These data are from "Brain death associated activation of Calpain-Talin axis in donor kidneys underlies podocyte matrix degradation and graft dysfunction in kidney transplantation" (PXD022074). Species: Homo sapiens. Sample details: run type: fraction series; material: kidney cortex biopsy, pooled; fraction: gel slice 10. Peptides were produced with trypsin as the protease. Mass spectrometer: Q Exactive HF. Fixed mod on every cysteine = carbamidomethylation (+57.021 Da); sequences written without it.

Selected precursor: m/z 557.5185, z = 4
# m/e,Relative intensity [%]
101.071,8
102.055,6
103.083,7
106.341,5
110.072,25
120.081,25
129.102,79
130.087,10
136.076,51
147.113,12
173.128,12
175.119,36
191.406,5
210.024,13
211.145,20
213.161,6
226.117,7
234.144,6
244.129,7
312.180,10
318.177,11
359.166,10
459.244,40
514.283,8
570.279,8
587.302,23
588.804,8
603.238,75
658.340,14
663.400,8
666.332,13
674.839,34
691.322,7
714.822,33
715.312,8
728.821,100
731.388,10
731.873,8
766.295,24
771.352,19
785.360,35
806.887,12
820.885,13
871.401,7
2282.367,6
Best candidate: RSDEDYLYREELAQFHR
Confidence: very high
Lower-ranked matches: none in contention
Formula: C97H143N29O32
Matched intensity: 63%
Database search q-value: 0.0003
Protein's organism: Homo sapiens
Measured neutral mass: 2226.045 Da
Assignments:
175.119  y1
312.180  y2
459.244  y3
587.302  y4
658.340  y5
674.839  y10^2
731.388  y11^2
359.166  b3
603.238  b5
766.295  b6
728.821  b11^2
785.360  b12^2
820.885  b13^2
570.279  y4-NH3
666.332  y10-NH3^2
101.071  imm Q
102.055  imm E
110.072  imm H
120.081  imm F
136.076  imm Y